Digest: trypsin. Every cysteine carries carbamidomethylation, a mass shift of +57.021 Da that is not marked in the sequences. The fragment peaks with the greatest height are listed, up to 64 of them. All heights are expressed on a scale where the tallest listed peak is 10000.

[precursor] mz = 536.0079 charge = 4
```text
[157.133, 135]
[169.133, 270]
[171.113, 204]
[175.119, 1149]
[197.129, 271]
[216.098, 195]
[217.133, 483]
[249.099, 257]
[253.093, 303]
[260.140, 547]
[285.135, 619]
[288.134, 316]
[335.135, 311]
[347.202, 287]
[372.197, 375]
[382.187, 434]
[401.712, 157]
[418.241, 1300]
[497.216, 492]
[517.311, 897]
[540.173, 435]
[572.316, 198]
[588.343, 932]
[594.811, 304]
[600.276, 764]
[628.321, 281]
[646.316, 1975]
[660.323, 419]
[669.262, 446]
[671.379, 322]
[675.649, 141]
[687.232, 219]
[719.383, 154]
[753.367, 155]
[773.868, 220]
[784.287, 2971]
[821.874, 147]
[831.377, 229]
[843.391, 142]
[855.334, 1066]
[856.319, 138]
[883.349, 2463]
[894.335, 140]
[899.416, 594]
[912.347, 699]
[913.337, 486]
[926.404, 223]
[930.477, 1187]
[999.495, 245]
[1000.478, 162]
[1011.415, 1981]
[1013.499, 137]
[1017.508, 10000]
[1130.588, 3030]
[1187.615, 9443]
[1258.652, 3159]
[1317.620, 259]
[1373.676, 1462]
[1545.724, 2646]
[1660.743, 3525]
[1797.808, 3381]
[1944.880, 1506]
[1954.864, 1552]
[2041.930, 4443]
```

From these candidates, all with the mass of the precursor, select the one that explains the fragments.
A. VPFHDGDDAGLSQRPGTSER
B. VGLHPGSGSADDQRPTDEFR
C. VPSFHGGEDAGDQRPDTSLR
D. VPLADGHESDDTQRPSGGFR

Result: A, VPFHDGDDAGLSQRPGTSER.

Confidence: very high, 99%
Matched peaks: 175.12 (y1), 646.32 (y6), 401.71 (y7^2+), 930.48 (y8), 1017.51 (y9), 1130.59 (y10), 1187.62 (y11), 1258.65 (y12), 1373.68 (y13), 1545.72 (y15), 1660.74 (y16), 1797.81 (y17), 899.42 (y17^2+), 1944.88 (y18), 2041.93 (y19), 197.13 (b2), 883.35 (b8), 1011.42 (b10), 999.50 (y9-18), 1000.48 (y9-17), 821.87 (y16-18^2+), 169.13 (a2), 171.11 (int(GL)), 216.10 (int(SQ)), 253.09 (int(HD)), 285.14 (int(FH)), 372.20 (int(SQR)), 382.19 (int(PFH)), 497.22 (int(PFHD)), 669.26 (int(PFHDGD))
Further peaks fit a co-eluting peptide: TWKENPDM(ox)AVATAR (3+, m/z 535.93): 288.13 (b2), 347.20 (y3), 418.24 (y4), 517.31 (y5), 588.34 (y6)